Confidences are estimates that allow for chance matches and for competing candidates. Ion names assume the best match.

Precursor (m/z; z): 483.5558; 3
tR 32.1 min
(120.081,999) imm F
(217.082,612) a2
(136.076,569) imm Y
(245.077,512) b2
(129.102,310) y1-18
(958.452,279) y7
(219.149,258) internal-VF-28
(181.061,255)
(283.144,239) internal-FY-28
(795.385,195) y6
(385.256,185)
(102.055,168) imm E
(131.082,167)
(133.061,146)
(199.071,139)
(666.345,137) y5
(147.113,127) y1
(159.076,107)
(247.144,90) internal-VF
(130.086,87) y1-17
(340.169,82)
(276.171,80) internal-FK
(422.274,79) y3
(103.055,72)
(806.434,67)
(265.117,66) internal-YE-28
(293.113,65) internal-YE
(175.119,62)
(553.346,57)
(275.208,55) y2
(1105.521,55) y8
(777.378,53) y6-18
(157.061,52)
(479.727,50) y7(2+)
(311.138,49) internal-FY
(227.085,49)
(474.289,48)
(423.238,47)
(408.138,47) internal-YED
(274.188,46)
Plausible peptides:
#1 DEVFYEDEFKK | confident, 99%
Molecular formula: C67H93N13O23
Theoretical neutral mass: 1447.6507 Da
Precursor mass error: -3.6 ppm
Explained intensity: 77%
Cleavages seen: 8 of 10
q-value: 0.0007
Stretches of unproven order: D1-E2, D7-E8

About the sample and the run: The peptides result from digestion with trypsin. Instrument: Q Exactive HF (fragmentation by HCD).